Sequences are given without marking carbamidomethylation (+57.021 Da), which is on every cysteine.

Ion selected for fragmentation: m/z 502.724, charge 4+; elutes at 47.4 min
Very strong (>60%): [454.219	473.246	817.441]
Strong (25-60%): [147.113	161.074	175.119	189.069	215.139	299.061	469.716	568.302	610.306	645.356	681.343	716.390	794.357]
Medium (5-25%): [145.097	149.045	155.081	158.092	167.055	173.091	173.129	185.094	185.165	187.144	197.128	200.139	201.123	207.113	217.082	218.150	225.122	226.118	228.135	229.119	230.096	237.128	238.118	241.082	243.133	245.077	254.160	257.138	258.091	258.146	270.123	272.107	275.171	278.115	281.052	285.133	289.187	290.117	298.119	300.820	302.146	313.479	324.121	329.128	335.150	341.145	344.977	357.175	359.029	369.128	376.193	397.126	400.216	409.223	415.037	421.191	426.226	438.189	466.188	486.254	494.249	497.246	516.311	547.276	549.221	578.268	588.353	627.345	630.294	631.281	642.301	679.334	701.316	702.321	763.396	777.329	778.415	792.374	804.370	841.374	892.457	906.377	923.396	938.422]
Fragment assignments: 175.119 (y1 +R), 376.193 (y3 +NS), 473.246 (y4 +P), 237.128 (y4²⁺), 610.306 (y5 +H), 681.343 (y6 +A), 841.374 (y7 +C), 421.191 (y7²⁺), 938.422 (y8 +P), 469.716 (y8²⁺), 313.479 (y8³⁺), 158.092 (y1-NH3), 298.119 (b2-H2O), 454.219 (b3-H2O), 679.334 (b5-H2O), 794.357 (b6-H2O), 923.396 (b7-H2O), 329.128 (internal PCA), 341.145 (internal PQD), 466.188 (internal PCAH), 497.246 (internal RPQD), 568.302 (internal WRPQ)
Likeliest peptide: EWRPQDEEPCAHPNSR (90%)
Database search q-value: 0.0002
Protein: Phosphoenolpyruvate carboxykinase, cytosolic [GTP] (Pck1, P07379)

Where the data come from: Sample: Rattus norvegicus. The proteins had been digested by trypsin. The measurements used Q Exactive as the mass spectrometer and HCD for fragmentation.